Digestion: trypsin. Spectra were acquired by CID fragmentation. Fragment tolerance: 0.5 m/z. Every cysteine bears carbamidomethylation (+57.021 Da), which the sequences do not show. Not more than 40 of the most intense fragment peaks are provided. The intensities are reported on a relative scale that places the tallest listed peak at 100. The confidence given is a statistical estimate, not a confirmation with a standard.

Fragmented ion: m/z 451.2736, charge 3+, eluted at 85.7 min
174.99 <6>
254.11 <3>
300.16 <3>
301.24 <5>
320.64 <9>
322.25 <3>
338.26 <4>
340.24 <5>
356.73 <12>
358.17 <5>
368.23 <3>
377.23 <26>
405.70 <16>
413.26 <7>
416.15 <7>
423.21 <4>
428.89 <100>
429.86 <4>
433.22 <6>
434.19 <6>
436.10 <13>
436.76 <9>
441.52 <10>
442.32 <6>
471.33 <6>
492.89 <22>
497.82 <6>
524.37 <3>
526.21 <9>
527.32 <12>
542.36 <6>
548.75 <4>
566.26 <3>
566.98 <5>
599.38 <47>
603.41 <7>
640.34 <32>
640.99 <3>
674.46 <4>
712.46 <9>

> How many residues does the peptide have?
Number of residues: 14.

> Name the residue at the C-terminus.
It is lysine (K).

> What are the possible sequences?
1. RADAILLGAIGGPK | high, 99%

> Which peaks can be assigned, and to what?
* 300.16 = y7^2
* 301.24 = y3
* 320.64 = b6^2
* 340.24 = y4-H2O
* 356.73 = y8^2
* 358.17 = y4
* 377.23 = b7^2
* 405.70 = b8^2
* 413.26 = y9^2
* 441.52 = b9^2
* 471.33 = y5
* 497.82 = b10^2
* 524.37 = y6-H2O
* 526.21 = b11^2
* 527.32 = b5
* 542.36 = y6
* 599.38 = y7
* 603.41 = b13^2
* 640.34 = b6
* 712.46 = y8

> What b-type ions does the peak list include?
b5, b6, b7, b8, b9, b10, b11 and b13.

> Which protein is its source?
3-isopropylmalate dehydrogenase (leuB, P65100), residues 65 to 78.